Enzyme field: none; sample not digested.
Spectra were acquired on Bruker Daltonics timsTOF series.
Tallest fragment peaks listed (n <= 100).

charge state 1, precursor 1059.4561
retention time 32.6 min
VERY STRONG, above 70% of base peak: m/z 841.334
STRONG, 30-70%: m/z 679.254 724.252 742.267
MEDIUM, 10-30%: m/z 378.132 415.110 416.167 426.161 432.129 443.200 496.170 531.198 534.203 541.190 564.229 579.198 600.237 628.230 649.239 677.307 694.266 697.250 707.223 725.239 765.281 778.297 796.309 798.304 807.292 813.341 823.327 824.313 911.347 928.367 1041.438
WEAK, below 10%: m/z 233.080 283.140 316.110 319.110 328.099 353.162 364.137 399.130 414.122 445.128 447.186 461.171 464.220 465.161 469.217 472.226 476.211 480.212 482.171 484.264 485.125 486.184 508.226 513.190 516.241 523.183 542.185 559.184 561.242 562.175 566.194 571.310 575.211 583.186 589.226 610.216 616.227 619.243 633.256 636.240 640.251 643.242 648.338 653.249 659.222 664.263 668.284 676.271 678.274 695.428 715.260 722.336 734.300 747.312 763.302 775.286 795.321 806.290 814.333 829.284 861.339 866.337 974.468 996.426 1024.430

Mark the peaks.
b3 +YFD: 426.161
b4 +D: 541.190
b5 +S: 628.230
b6 +N: 742.267
b7 +V: 841.334
b8 +S: 928.367
b4-H2O: 523.183
b5-H2O: 610.216
b6-H2O: 724.252
b6-NH3: 725.239
b7-H2O: 823.327
b7-NH3: 824.313
b8-NH3: 911.347
a2: 283.140
a4: 513.190
a5: 600.237
a7: 813.341
precursor-H2O: 1041.438
internal-FDD: 378.132
internal-DDSN: 432.129
internal-FDDS: 465.161
b4 13C: 542.185
a7 13C: 814.333

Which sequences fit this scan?
YFDDSNVSL
Estimated probability: 0.99